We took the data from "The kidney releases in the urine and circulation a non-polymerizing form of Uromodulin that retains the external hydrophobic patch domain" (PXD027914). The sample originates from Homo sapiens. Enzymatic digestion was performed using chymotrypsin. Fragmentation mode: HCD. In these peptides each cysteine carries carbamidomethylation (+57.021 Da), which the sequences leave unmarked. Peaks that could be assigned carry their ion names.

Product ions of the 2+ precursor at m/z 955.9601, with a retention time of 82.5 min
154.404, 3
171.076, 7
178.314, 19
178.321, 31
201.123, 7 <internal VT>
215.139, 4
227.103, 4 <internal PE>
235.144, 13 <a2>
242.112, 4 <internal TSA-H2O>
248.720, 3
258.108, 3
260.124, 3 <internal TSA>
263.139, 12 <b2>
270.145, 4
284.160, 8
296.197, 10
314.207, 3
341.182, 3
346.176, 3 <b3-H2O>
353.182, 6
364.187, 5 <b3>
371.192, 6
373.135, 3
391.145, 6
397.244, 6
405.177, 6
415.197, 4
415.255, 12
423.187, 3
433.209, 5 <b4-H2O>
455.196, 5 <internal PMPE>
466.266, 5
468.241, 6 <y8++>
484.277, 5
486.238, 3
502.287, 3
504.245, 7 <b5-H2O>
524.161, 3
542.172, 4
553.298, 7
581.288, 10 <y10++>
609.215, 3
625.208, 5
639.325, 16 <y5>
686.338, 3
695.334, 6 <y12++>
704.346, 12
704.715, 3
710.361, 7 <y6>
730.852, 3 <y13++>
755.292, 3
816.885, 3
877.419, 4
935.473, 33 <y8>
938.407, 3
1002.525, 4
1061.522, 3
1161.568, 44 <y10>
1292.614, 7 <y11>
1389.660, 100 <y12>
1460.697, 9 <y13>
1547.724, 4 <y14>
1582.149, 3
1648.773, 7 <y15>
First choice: YVTSAPMPEPQAPGRYF
Confidence: almost certain
PTMs: none | Elemental formula: C88H127N21O25S | Monoisotopic mass: 1909.9033 Da | Precursor mass error: +1.2 ppm | Matched intensity: 58% | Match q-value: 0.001 | Precursor neutral mass: 1909.906 Da | Termini: one end was not made by the enzyme | Residues whose order the peaks leave open: Y1-V2, P8-E9, P10-Q11, P13-F17